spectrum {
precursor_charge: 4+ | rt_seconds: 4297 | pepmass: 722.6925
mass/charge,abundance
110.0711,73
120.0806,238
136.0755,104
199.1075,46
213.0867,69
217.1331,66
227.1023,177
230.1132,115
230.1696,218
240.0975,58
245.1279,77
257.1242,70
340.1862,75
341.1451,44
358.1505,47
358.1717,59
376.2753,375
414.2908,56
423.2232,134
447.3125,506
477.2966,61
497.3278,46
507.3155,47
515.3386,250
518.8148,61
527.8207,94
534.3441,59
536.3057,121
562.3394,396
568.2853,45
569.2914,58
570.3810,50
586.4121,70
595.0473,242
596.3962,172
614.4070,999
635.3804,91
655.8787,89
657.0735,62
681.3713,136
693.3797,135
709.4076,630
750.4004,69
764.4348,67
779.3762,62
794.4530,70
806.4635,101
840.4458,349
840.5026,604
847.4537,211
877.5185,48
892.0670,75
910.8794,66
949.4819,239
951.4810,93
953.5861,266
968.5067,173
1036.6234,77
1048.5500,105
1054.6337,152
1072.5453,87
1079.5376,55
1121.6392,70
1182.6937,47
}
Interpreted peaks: 376.2753 [y1 +K[TMT6plex]] | 507.3155 [y2 +M] | 693.3797 [y4 +GE] | 806.4635 [y5 +L] | 892.0670 [b10 2+] | 595.0473 [b10 3+] | 657.0735 [b11 3+ +W] | 230.1696 [cleaved tag]
Match: [TMT6plex]-TK[TMT6plex]EILLK[TMT6plex]GPDWILGEMK[TMT6plex]
P(correct): 0.90
Lower-ranked matches: none
Molecular formula: C123[13C]16H231N25[15N]4O33S | Mass error: -0.7 ppm | Protein match: NADH dehydrogenase [ubiquinone] flavoprotein 1, mitochondrial (Ndufv1, Q91YT0) | Residues: 65-81

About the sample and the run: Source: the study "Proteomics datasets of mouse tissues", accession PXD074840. Origin (species): Mus musculus. Proteins were proteolysed with trypsin. Acquisition details: instrument Orbitrap Exploris 240, fragmentation HCD.